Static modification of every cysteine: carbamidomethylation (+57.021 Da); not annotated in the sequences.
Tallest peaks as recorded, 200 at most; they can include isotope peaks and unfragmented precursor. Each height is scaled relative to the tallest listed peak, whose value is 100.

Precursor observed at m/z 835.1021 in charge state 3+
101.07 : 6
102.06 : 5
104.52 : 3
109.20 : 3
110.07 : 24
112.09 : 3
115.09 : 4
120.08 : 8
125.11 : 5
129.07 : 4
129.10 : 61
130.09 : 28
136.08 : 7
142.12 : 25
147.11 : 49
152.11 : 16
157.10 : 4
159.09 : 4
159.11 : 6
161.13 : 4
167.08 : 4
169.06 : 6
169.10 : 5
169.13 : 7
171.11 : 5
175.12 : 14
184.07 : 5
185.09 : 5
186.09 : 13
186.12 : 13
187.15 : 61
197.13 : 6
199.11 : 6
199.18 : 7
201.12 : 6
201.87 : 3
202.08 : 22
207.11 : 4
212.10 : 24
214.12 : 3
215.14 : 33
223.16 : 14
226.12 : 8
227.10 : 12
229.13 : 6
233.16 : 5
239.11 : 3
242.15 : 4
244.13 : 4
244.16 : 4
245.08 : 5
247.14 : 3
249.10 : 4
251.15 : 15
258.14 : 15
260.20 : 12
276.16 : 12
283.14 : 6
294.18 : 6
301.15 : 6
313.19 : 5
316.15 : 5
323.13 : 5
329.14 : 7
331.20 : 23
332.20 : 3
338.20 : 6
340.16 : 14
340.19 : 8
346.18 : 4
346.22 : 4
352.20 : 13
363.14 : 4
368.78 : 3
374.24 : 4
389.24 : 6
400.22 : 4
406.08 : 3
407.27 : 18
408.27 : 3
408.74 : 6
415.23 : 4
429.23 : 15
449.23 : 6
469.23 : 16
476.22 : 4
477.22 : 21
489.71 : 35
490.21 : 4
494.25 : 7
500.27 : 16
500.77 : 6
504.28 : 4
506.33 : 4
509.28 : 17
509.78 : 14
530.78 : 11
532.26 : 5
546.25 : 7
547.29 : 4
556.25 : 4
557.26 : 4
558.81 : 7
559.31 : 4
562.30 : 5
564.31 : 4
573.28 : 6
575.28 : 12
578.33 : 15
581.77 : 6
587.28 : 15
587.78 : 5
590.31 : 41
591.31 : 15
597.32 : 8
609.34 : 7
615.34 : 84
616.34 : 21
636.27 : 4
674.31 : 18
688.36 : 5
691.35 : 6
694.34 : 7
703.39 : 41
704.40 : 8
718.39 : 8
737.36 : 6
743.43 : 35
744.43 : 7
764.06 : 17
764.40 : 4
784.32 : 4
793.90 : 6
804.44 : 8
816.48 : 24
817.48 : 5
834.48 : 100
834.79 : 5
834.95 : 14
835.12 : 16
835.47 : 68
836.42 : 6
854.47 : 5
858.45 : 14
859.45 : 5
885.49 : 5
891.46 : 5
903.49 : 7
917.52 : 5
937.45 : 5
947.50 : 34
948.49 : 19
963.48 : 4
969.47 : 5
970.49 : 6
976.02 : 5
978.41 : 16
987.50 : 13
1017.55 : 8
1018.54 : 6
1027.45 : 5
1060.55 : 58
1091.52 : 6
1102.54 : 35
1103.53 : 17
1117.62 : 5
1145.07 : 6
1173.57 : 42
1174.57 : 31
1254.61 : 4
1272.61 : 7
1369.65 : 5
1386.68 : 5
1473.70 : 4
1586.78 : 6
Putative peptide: LTPNQHLILSNVADEDKPELEK
Estimated confidence: very high
Next best: none in contention
Precursor mass error: -4.8 ppm
Share of listed intensity explained: 42%
Cleavages seen: 16 of 21
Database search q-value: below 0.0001
Protein's organism: Neurospora crassa
Stretches of unproven order: L1-T2, P3-H6, P18-E19
Peaks accounted for:
imm Q: 101.07
imm E: 102.06
imm H: 110.07
y1-H2O: 129.10
y1-NH3: 130.09
y1: 147.11
a2: 187.15
b2-H2O: 197.13
b2: 215.14
y2-H2O: 258.14
y2: 276.16
internal-SNV-H2O: 283.14
b3-H2O: 294.18
internal-SNV: 301.15
internal-PNQ: 340.16
b6²⁺: 346.18
y3: 389.24
internal-PELE: 469.23
internal-PNQH: 477.22
y8²⁺: 494.25
y4-H2O: 500.27
y10²⁺: 587.28
y10²⁺ M+1: 587.78
internal-PNQHL: 590.31
internal-PNQHL M+1: 591.31
y5-H2O: 597.32
y5: 615.34
y5 M+1: 616.34
b6: 691.35
internal-PNQHLI: 703.39
internal-PNQHLI M+1: 704.40
y13²⁺: 737.36
y6: 743.43
y6 M+1: 744.43
y14²⁺: 793.90
b7: 804.44
y7: 858.45
b8: 917.52
y8: 987.50
y9: 1102.54
y20²⁺: 1145.07
y10: 1173.57
y10 M+1: 1174.57
y11-H2O: 1254.61
y11: 1272.61
y12-NH3: 1369.65
y12: 1386.68
y13: 1473.70
y14: 1586.78

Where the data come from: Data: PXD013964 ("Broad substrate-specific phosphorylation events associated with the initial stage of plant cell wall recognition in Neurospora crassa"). The sample was obtained from Neurospora crassa. The sample: strain: FGSC 2489; genotype: wild type; medium: Vogel's salts, pre-grown on 2% sucrose; treatment: D-xylose; dose: 2 mM; time: 2 minute. Enzyme: trypsin. The mass spectrometer used for acquisition was Q Exactive.